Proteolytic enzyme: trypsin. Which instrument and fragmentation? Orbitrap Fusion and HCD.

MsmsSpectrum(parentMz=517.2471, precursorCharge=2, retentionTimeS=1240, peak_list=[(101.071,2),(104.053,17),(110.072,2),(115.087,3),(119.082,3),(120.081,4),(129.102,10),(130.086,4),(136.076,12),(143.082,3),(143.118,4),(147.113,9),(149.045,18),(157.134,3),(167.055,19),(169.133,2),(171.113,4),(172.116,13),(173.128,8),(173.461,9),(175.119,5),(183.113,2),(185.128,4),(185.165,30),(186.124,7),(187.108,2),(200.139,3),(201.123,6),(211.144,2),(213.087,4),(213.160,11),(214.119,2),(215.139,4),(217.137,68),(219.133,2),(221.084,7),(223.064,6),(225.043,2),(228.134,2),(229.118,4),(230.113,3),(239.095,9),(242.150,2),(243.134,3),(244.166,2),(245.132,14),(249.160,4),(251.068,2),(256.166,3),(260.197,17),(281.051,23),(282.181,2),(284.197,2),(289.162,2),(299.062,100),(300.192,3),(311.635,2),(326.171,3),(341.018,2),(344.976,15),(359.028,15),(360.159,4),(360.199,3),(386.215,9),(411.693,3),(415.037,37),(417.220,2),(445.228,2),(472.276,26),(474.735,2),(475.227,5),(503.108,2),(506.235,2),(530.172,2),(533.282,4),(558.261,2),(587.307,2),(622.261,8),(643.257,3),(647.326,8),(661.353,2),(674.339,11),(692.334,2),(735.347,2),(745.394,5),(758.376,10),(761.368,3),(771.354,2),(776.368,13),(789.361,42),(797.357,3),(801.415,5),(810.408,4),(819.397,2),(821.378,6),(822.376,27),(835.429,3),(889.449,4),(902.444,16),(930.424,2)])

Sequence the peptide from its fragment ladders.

Taking the precursor at m/z 517.2471 with its charge of 2+, we get a neutral mass of 1032.480 Da.

y series from the C-terminal end, starting value H2O + H+ (19.018):
y1 147.113: +128.095 = K
y2 260.197: +113.084 = L/I
y4 472.276: +212.079 = perhaps D + P (order unknown)
y5 587.307: +115.031 = D
y6 674.339: +87.032 = S
y7 789.361: +115.022 = D
y8 902.444: +113.083 = L/I
Last y ion to MH+: 131.04 = M

With a proton (1.007) as the starting point, the b ladder from the N-terminus reads:
b2 245.132: +244.125 = perhaps F + P, or L/I + M (order unknown)
b3 360.159: +115.027 = D

That gives MLDSD[gap 212.079]LK; these steps do not settle the rest. Any L could be I.

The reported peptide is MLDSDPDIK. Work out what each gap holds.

212.079: PD, 212.080 by calculation
The peptide's calculated mass is 1032.480 Da.

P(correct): 99%
Annotation:
104.053 → imm. M
129.102 → y1-H2O
130.086 → y1-NH3
147.113 → y1
217.137 → a2
245.132 → b2
260.197 → y2
326.171 → PDI internal
360.159 → b3
472.276 → y4
587.307 → y5
674.339 → y6
771.354 → y7-H2O
789.361 → y7
902.444 → y8